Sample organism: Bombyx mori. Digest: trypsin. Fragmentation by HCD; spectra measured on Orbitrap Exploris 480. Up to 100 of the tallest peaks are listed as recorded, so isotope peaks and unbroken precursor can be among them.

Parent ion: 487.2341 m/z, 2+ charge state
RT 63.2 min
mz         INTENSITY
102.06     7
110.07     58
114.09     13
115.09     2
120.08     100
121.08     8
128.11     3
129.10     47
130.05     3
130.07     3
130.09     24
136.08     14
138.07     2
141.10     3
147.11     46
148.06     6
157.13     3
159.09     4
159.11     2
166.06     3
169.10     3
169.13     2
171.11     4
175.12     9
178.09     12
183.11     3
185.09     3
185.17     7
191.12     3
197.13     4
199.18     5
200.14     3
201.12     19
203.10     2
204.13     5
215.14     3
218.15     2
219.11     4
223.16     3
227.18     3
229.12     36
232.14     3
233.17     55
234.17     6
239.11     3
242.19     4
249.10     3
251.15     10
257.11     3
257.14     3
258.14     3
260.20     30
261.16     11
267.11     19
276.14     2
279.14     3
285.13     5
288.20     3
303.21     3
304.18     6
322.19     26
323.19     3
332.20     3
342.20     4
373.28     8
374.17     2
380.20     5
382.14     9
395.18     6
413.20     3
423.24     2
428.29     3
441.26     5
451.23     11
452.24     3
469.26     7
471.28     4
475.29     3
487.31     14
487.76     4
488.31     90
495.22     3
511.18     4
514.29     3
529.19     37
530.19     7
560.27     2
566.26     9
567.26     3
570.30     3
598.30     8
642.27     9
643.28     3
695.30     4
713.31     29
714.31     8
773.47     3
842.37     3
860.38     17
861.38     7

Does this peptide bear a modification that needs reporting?
Nope.

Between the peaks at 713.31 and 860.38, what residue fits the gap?
For a gap of 147.07, the match is phenylalanine (F), with residue mass 147.07.

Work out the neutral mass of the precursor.
(m/z − 1.00728) × 2 = 972.454 Da.

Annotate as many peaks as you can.
102.06  imm E
110.07  imm H
120.08  imm F
121.08  imm F isotope
130.05  y1-H2O
148.06  y1
233.17  a2
234.17  a2 isotope
261.16  b2
322.19  internal ALH
323.19  internal ALH isotope
332.20  b3
380.20  internal LHE
382.14  internal HED
451.23  internal ALHE
452.24  internal ALHE isotope
469.26  internal FALH
495.22  internal LHED
511.18  y4-H2O
529.19  y4
530.19  y4 isotope
642.27  y5
643.28  y5 isotope
695.30  y6-H2O
713.31  y6
714.31  y6 isotope
842.37  y7-H2O
860.38  y7
861.38  y7 isotope

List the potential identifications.
LFALHEDE
Confidence: 99%
Not ruled out: -

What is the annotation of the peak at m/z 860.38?
m/z 860.38 corresponds to y7, i.e. the last 7 residues (FALHEDE), charge 1+.

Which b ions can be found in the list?
b2 and b3.

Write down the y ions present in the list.
y1, y4, y5, y6 and y7.

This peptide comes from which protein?
Apoptosis-inducing factor 1, mitochondrial (A0A8R2R495), residues 623 to 630 (shared; other genes: 1).